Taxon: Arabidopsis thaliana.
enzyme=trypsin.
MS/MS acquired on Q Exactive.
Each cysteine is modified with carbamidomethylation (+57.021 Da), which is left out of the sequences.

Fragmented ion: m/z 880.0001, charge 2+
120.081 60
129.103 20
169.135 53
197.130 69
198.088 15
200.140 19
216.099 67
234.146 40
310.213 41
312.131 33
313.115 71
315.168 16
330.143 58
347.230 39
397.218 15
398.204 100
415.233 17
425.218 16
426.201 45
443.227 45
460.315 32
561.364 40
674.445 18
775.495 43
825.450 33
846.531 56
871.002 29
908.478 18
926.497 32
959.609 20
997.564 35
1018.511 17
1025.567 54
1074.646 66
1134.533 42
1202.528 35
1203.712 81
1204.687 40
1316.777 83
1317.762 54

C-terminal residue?
K, that is, lysine.

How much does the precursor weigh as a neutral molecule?
(m/z − 1.00728) × 2 = 1757.986 Da.

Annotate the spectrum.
{"y2 +SK": 234.15, "y3 +L": 347.23, "y4 +L": 460.32, "y5 +T": 561.36, "y6 +L": 674.45, "y7 +T": 775.50, "y8 +A": 846.53, "y9 +L": 959.61, "y10 +D": 1074.65, "y12 +LE": 1316.78, "b2 +QS": 216.10, "b3 +N": 330.14, "b4 +I": 443.23, "y1-H2O": 129.10, "b2-H2O": 198.09, "b3-H2O": 312.13, "b3-NH3": 313.12, "b4-H2O": 425.22, "b4-NH3": 426.20, "a4": 415.23, "prec-H2O^2+": 871.00, "int(SNI)": 315.17}

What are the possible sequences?
1. QSNILEDLATLTLLSK 99%

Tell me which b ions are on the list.
b2, b3 and b4.

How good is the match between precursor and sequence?
+4.6 ppm, based on a calculated m/z of 879.9960.

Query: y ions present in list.
y2, y3, y4, y5, y6, y7, y8, y9, y10 and y12.